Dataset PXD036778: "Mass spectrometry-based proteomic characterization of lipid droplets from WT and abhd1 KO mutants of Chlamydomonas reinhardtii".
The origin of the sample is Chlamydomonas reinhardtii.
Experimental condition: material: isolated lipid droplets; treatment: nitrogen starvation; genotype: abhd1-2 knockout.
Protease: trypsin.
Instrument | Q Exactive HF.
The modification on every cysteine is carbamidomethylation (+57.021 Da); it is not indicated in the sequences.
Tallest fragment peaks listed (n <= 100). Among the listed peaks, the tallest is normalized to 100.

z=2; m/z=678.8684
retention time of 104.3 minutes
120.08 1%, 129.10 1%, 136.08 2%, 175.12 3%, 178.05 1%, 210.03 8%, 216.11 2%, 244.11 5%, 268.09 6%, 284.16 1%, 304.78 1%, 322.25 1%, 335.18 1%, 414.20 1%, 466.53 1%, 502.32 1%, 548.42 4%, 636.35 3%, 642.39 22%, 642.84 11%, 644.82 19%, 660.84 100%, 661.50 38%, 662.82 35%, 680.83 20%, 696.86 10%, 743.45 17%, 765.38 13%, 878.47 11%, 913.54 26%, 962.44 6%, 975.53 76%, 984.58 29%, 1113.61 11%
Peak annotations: y1 175.12, a2 216.11, b2 244.11, y6 642.39, y7 743.45, y9 913.54, y10 984.58, y11 1113.61
Best match: GWEAGITPGSIIR (confidence 0.99)
Backbone bonds with an ion: 6 of 12 | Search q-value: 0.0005